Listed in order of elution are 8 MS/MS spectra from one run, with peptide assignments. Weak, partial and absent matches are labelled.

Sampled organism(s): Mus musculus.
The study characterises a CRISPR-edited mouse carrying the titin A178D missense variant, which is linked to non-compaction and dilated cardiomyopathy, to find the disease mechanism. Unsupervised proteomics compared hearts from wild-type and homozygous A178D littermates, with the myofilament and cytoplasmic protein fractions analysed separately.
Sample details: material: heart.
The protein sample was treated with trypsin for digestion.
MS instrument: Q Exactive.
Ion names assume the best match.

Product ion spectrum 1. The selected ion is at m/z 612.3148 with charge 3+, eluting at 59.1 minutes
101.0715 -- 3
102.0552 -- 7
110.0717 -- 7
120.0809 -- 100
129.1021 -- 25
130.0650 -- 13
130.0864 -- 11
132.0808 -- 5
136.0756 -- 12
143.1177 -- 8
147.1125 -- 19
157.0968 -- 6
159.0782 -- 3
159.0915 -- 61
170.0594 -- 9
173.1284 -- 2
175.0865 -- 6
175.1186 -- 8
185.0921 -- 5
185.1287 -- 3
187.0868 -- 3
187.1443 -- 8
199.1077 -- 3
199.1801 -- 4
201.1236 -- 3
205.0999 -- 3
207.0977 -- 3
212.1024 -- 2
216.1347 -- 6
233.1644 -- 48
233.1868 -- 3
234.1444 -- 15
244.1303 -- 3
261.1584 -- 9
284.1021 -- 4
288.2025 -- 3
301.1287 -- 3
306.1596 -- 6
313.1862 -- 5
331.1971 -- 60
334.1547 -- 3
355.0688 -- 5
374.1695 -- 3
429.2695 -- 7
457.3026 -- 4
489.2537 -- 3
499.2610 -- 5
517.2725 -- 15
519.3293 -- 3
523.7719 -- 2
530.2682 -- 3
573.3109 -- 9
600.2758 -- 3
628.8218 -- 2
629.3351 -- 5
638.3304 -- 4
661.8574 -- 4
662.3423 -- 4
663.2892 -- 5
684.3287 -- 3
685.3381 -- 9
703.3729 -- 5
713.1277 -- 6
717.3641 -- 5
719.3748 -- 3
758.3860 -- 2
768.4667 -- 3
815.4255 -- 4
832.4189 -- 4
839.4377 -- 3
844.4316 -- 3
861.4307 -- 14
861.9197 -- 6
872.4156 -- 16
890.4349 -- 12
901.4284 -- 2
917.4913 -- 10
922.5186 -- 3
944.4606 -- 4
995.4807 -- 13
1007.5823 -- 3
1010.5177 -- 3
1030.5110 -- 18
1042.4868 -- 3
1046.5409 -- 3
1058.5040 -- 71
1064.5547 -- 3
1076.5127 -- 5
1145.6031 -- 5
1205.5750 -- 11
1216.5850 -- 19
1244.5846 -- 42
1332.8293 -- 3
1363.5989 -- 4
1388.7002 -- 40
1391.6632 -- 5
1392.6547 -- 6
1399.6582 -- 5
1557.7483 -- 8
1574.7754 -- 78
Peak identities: 147.1125 y1 +K, 234.1444 y2 +S, 331.1971 y3 +P, 517.2725 y4 +W, 890.4349 y7 +PFE, 1046.5409 y8 +R, 523.7719 y8++, 1145.6031 y9 +V, 573.3109 y9++, 1388.7002 y11 +NE, 1574.7754 y12 +W, 861.4307 y13++ +F, 261.1584 b2 +LF, 129.1021 y1-H2O, 130.0864 y1-NH3, 216.1347 y2-H2O, 313.1862 y3-H2O, 157.0968 y3-H2O++, 499.2610 y4-H2O, 872.4156 y7-H2O, 628.8218 y10-H2O++, 1557.7483 y12-NH3, 233.1644 a2, 185.0921 internal-PS, 301.1287 internal-WN, 306.1596 internal-FW-CO, 334.1547 internal-FW, 374.1695 internal-PFE, 530.2682 internal-RPFE, 102.0552 Imm-E, 120.0809 Imm-F, 159.0915 Imm-W
Match: LFWNEVRPFEWPSK (99%)
Calculated mass: 1833.9202 Da; Share of listed intensity explained: 57%; Bonds covered: 10 of 13; Source protein: FH1/FH2 domain-containing protein 3 (Fhod3, Q76LL6); Position in protein: 1052-1065

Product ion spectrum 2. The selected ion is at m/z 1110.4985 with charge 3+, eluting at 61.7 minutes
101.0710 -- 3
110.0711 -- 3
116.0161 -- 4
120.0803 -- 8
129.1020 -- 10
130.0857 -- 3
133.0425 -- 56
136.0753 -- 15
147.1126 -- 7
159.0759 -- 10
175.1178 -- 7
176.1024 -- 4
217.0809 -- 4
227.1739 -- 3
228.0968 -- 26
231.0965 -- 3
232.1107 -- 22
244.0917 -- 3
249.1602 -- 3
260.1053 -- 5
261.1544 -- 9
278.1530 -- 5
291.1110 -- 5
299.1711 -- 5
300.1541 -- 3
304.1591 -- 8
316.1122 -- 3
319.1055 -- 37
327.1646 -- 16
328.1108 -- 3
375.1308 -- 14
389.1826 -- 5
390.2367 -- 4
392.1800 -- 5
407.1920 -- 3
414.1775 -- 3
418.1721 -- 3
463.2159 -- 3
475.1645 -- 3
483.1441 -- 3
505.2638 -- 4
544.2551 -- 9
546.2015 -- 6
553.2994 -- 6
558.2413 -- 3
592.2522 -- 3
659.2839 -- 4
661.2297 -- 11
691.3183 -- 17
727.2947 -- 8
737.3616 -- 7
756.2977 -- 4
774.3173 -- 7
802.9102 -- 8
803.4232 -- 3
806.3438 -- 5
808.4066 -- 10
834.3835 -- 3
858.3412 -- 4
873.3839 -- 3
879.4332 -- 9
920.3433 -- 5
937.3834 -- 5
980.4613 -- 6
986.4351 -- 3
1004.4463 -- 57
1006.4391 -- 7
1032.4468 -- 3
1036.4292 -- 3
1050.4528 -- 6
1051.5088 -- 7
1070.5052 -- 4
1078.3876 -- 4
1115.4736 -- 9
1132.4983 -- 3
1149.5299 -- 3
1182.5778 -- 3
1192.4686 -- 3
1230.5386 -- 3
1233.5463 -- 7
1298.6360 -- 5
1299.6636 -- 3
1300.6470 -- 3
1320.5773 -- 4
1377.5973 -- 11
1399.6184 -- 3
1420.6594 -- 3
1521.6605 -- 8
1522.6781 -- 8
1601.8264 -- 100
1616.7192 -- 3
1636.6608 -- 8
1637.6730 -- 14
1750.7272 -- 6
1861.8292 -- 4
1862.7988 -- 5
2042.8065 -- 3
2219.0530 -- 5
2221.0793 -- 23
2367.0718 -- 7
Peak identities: 147.1126 y1 +K, 278.1530 y2 +M, 407.1920 y3 +E, 544.2551 y4 +H, 691.3183 y5 +F, 806.3438 y6 +D, 1004.4463 y8 +PT, 1132.4983 y9 +Q, 1233.5463 y10 +T, 1320.5773 y11 +S, 1377.5973 y12 +G, 1521.6605 y14 +GS, 1636.6608 y15 +D, 2367.0718 y21, 159.0759 b2 +SA, 319.1055 b3 +C[+57.0215], 418.1721 b4 +V, 1078.3876 b10, 129.1020 y1-H2O, 130.0857 y1-NH3, 389.1826 y3-H2O, 986.4351 y8-H2O, 1115.4736 y9-NH3, 558.2413 y9-NH3++, 291.1110 a3, 300.1541 internal-ADI, 316.1122 internal-EAD, 327.1646 internal-TQP, 375.1308 internal-C[+57.0215]VD, 390.2367 internal-IYL, 392.1800 internal-DIY, 463.2159 internal-ADIY, 475.1645 internal-DTEE, 505.2638 internal-DIYL, 727.2947 internal-PTDFHE, 101.0710 Imm-Q, 110.0711 Imm-H, 120.0803 Imm-F, 133.0425 Imm-C(cam), 136.0753 Imm-Y, 1637.6730 y15 isotope
Match: SAC[+57.0215]VDTEEADIYLLIDGSGSTQPTDFHEMK (99%)
Calculated mass: 3328.4752 Da; Share of listed intensity explained: 48%; Bonds covered: 18 of 29; Source protein: Collagen alpha-6(VI) chain (Col6a6, Q8C6K9); Position in protein: 426-455

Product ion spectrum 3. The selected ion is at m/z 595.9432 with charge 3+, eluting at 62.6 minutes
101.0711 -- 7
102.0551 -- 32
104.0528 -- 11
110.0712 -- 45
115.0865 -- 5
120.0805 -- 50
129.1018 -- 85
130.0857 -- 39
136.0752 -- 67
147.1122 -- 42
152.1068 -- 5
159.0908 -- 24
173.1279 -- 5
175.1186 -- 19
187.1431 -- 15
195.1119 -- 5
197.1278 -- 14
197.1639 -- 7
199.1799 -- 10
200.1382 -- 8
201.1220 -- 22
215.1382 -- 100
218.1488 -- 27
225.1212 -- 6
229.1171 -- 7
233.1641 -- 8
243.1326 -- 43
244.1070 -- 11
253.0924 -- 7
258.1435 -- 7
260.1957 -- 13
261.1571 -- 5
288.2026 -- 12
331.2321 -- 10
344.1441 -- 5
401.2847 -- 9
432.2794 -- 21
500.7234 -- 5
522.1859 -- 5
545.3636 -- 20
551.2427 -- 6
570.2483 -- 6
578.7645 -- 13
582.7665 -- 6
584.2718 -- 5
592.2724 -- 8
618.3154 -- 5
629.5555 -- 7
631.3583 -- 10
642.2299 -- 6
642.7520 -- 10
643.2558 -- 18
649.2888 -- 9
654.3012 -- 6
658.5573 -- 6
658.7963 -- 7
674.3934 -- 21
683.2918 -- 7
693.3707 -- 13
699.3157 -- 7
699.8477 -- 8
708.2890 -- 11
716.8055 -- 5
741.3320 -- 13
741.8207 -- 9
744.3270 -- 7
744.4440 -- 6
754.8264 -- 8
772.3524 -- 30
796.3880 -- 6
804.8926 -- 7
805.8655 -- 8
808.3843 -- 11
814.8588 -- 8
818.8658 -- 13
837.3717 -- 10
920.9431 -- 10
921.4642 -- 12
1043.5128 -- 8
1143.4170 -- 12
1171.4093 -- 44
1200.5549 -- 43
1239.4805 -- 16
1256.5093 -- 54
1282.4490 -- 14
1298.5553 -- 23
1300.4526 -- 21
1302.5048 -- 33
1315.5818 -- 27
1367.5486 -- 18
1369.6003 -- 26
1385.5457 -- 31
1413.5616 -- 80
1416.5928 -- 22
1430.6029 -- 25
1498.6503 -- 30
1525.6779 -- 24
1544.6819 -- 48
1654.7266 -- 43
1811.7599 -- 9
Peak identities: none
Match: unidentified

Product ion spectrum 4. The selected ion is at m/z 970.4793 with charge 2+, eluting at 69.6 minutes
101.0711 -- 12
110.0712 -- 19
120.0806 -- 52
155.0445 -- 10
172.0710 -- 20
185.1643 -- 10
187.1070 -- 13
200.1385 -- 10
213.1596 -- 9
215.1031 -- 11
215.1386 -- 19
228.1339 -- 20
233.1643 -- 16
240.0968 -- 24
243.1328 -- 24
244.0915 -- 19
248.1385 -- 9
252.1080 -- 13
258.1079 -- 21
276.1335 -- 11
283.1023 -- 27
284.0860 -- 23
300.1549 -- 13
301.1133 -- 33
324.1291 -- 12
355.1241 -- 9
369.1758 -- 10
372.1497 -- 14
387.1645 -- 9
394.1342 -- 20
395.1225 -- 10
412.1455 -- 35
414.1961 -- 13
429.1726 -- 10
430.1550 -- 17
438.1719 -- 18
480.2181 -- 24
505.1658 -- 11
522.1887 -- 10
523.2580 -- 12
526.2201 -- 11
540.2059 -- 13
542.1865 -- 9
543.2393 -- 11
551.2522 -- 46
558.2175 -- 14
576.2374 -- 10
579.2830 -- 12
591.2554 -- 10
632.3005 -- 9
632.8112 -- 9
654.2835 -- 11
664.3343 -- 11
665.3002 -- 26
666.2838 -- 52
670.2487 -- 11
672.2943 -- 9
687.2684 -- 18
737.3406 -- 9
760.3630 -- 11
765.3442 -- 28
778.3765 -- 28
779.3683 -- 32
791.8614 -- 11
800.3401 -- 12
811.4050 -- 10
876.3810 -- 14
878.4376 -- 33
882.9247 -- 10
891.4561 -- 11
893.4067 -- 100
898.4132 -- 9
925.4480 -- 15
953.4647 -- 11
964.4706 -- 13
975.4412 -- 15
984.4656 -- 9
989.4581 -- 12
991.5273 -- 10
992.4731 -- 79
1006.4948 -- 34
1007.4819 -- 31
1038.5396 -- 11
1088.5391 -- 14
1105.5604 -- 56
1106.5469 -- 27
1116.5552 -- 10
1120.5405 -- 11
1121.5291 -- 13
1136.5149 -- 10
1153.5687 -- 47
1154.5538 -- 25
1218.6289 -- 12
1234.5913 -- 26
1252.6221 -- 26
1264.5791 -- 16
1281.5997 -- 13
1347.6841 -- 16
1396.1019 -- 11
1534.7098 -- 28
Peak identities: none
Match: no confident match

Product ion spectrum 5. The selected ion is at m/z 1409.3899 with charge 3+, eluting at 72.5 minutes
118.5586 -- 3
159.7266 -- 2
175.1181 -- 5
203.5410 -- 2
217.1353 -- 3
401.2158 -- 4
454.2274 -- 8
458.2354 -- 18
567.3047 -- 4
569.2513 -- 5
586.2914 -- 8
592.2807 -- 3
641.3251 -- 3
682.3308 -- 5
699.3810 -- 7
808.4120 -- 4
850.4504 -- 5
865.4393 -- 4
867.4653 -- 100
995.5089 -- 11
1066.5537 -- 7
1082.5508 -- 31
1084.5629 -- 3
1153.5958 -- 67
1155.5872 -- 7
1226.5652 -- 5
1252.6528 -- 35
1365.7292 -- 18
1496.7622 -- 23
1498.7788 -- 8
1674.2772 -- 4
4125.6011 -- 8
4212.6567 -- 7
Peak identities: 175.1181 y1 +R, 401.2158 y3 +PE, 458.2354 y4 +G, 586.2914 y5 +Q, 699.3810 y6 +L, 867.4653 y8 +PA, 995.5089 y9 +Q, 1082.5508 y10 +S, 1153.5958 y11 +A, 1252.6528 y12 +V, 1365.7292 y13 +L, 1496.7622 y14 +M, 1226.5652 b12, 850.4504 y8-NH3, 454.2274 internal-PDIQ
Match: YTLSYTAGPQGSPLLDPDIQITGNNIMLVASQPALQGPER (90%)
Calculated mass: 4225.1365 Da; Share of listed intensity explained: 81%; Bonds covered: 13 of 39; Source protein: Basement membrane-specific heparan sulfate proteoglycan core protein (Hspg2, Q05793); Position in protein: 1417-1456

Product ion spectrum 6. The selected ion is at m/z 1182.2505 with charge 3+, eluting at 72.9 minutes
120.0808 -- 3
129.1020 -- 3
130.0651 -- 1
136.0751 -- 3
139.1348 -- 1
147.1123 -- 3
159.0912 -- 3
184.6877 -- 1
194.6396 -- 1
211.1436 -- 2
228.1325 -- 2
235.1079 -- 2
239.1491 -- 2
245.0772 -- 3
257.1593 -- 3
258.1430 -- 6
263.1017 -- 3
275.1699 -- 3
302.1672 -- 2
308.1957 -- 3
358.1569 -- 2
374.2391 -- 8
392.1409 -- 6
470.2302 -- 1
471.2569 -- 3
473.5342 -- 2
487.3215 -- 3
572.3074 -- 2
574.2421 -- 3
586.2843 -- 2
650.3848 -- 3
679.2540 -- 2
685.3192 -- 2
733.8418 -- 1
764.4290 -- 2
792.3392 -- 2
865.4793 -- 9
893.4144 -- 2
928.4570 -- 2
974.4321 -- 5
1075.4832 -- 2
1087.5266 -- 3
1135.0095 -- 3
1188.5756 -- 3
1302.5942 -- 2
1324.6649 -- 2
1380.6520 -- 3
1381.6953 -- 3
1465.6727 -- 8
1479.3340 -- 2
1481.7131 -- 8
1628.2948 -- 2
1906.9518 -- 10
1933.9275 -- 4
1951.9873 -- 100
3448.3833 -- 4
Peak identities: 147.1123 y1 +K, 275.1699 y2 +Q, 374.2391 y3 +V, 487.3215 y4 +I, 650.3848 y5 +Y, 764.4290 y6 +N, 865.4793 y7 +T, 1951.9873 y17, 263.1017 b2 +FD, 392.1409 b3 +E, 792.3392 b7, 129.1020 y1-H2O, 257.1593 y2-H2O, 258.1430 y2-NH3, 1324.6649 y23-H2O++, 574.2421 b5-H2O, 1075.4832 b10-H2O, 1188.5756 b11-H2O, 235.1079 a2, 211.1436 internal-PL, 228.1325 internal-VQ, 245.0772 internal-DE, 302.1672 internal-SIT, 308.1957 internal-PPL, 358.1569 internal-DEI, 471.2569 internal-PPLY, 572.3074 internal-PPLYT, 120.0808 Imm-F, 136.0751 Imm-Y, 159.0912 Imm-W
Match: FDEISAESITLSWNPPLYTGGC[+57.0215]QITNYIVQK (90%)
Calculated mass: 3543.7232 Da; Share of listed intensity explained: 71%; Bonds covered: 11 of 30; Source protein: Titin (Ttn, A2ASS6); Position in protein: 25121-25151

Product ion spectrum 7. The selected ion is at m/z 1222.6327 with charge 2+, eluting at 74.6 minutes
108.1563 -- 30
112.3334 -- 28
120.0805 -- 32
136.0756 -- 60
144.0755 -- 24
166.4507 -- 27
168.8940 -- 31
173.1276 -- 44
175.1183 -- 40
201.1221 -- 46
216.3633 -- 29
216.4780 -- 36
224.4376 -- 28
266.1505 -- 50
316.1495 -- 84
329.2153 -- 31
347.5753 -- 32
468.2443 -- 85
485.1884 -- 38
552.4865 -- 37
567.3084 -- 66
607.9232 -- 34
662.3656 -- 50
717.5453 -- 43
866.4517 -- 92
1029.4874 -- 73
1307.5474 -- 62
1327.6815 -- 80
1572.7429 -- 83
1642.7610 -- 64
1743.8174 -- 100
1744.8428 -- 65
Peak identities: none
Match: no reliable match

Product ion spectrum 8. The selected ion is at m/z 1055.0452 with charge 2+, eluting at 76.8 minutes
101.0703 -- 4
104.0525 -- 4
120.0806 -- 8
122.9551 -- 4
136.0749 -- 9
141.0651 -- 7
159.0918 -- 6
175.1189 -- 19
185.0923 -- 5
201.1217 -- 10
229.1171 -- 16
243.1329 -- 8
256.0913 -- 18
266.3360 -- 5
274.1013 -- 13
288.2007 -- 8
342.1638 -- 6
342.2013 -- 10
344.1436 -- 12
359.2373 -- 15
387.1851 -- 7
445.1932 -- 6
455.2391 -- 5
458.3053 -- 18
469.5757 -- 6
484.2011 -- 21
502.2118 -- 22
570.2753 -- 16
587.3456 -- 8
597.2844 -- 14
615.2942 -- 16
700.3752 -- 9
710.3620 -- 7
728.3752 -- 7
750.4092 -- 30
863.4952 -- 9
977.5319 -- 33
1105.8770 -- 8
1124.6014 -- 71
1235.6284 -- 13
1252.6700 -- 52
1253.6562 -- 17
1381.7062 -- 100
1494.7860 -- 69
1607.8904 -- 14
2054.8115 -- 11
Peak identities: 175.1189 y1 +R, 288.2007 y2 +L, 359.2373 y3 +A, 458.3053 y4 +V, 587.3456 y5 +E, 750.4092 y6 +Y, 863.4952 y7 +I, 977.5319 y8 +N, 1124.6014 y9 +F, 1252.6700 y10 +Q, 1381.7062 y11 +E, 1494.7860 y12 +L, 274.1013 b3 +GTD, 387.1851 b4 +L, 502.2118 b5 +D, 615.2942 b6 +L, 728.3752 b7 +L, 1235.6284 y10-NH3, 141.0651 b2-H2O, 256.0913 b3-H2O, 484.2011 b5-H2O, 597.2844 b6-H2O, 710.3620 b7-H2O, 201.1217 internal-DL-CO, 229.1171 internal-DL, 243.1329 internal-LE, 342.2013 internal-LDL, 344.1436 internal-DLD, 445.1932 internal-TDLD, 101.0703 Imm-Q, 120.0806 Imm-F, 136.0749 Imm-Y
Match: GTDLDLLEQFNIYEVALR (99%)
Calculated mass: 2108.0790 Da; Share of listed intensity explained: 85%; Bonds covered: 15 of 17; Source protein: FH1/FH2 domain-containing protein 3 (Fhod3, Q76LL6); Position in protein: 306-323